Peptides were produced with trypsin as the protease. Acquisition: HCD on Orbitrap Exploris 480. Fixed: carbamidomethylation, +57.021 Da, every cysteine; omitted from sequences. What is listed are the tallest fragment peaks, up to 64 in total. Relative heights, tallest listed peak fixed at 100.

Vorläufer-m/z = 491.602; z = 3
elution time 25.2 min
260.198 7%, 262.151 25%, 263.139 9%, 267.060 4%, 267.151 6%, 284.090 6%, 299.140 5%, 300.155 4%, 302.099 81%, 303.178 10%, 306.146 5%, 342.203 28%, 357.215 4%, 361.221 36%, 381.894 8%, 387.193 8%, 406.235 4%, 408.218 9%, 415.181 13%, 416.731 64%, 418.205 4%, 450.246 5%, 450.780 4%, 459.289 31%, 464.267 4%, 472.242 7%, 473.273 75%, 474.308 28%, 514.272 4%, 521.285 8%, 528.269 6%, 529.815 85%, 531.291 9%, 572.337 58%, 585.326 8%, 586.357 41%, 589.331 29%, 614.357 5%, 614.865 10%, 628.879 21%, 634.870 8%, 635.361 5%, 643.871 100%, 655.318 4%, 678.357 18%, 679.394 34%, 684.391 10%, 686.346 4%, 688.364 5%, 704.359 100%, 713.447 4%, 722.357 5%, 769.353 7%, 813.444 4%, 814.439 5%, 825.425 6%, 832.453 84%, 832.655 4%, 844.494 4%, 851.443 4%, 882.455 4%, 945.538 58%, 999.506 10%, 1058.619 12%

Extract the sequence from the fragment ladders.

Precursor m/z 491.602, charge 3+, neutral mass 1471.784 Da.

The y ladder begins at 19.018 (water plus a proton) and is read from the C-terminus:
y2 262.151: +243.133 = a gap that could be D + K, or R + S
y3 361.221: +99.070 = V
y4 474.308: +113.087 = L/I
y5 589.331: +115.023 = D
y6 704.359: +115.028 = D
y7 832.453: +128.094 = K
y8 945.538: +113.085 = L/I
y9 1058.619: +113.081 = L/I
Final y -> MH+: 414.17 = a gap (residues unknown)

From a start of one proton (1.007), the b ions read from the N-terminal end:
b(n) 302.099: +301.092 = a gap that could be D + W
b(n) 415.181: +113.082 = L/I
b(n) 528.269: +113.088 = L/I
b(n) 999.506: +471.237 = a gap (residues unknown)

Reading, N- to C-terminus: <301.092>LLLKDDLV<243.133> (unresolved stretches are given as masses). Leu and Ile weigh the same, so both are written L.

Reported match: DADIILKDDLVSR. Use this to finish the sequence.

301.092 = DAD (calculated 301.091)
243.133 = SR (calculated 243.133)
The whole peptide comes to 1471.788 Da, against 1471.784 measured.

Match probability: 0.99
Fragment ions:
262.15,y2 +SR
361.22,y3 +V
474.31,y4 +L
589.33,y5 +D
704.36,y6 +D
832.45,y7 +K
416.73,y7^2
945.54,y8 +L
473.27,y8^2
1058.62,y9 +I
529.82,y9^2
586.36,y10^2 +I
643.87,y11^2 +D
679.39,y12^2 +A
302.10,b3 +DAD
415.18,b4 +I
528.27,b5 +I
999.51,b9
686.35,y6-H2O
814.44,y7-H2O
408.22,y7-NH3^2
464.27,y8-H2O^2
634.87,y11-H2O^2
635.36,y11-NH3^2
284.09,b3-H2O
300.16,internal-ADI
342.20,internal-DII
357.22,internal-LKD
472.24,internal-LKDD